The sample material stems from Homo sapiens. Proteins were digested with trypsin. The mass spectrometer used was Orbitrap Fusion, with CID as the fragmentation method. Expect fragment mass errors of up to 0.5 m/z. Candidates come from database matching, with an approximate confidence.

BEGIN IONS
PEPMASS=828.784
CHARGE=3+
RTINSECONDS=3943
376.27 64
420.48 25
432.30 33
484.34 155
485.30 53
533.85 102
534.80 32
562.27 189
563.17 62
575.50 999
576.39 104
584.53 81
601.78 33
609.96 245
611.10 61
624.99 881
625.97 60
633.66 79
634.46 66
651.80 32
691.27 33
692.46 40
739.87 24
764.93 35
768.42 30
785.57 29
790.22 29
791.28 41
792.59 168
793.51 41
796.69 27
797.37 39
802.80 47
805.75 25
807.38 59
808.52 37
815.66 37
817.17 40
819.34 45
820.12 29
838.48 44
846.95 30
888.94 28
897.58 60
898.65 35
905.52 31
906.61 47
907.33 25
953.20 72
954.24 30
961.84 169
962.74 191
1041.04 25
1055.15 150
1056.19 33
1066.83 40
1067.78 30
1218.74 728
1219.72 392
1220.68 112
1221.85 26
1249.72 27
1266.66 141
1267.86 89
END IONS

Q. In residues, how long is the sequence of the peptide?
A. A total of 18 residues.

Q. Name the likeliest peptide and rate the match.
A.
#1 [TMT6plex]-SGVHEVEVTVPDTITEWK[TMT6plex] (0.99)

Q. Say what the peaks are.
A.
b9-H2O^2+ 575.50
b10-H2O^2+ 624.99
y8 1218.74
y8 iso1 1219.72
y8^2+ 609.96
y2 562.27
b16^2+ 961.84
y4 792.59
b7^2+ 484.34
b17^2+ 1055.15
b10 1266.66
b8^2+ 533.85
b10 iso1 1267.86
b9^2+ 584.53
y1 376.27
y2 iso1 563.17
b15^2+ 897.58
b6 838.48
y4 iso1 793.51
y3 691.27
y5 905.52
b14^2+ 846.95
b12^2+ 739.87

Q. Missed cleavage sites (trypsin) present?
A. No missed cleavages.

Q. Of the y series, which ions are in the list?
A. y1, y2, y3, y4, y5 and y8.